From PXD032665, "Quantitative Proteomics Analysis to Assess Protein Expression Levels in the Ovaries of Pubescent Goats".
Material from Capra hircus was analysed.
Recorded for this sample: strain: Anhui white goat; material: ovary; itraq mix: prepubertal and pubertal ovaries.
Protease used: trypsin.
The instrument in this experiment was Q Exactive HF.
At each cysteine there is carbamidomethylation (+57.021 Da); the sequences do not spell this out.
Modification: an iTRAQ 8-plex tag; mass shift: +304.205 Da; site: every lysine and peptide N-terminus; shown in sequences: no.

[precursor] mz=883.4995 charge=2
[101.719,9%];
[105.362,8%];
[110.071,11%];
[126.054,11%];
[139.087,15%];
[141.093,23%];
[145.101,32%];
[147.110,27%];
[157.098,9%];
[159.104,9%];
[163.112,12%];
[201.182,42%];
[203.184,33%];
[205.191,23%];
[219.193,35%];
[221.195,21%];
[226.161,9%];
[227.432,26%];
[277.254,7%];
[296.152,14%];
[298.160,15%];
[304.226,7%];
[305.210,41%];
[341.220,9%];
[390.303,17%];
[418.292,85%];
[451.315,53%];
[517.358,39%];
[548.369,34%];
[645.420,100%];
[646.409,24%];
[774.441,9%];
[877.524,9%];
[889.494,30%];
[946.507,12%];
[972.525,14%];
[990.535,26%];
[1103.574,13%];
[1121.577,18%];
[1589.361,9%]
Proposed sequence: IVEQDTMPPK
Certainty: 99%
Competing matches: nothing close
Modified residues: only the fixed ones | Calculated monoisotopic mass: 1764.9905 Da | Share of listed intensity explained: 53% | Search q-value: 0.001 | Precursor neutral mass: 1764.984 Da
Assignments:
y1 451.315
y2 548.369
y3 645.420
y5 877.524
b1 418.292
b2 517.358
b3 646.409
b5 889.494
b6 990.535
b7 1121.577
b6-H2O 972.525
b7-H2O 1103.574
a1 390.303
tag ion 305.210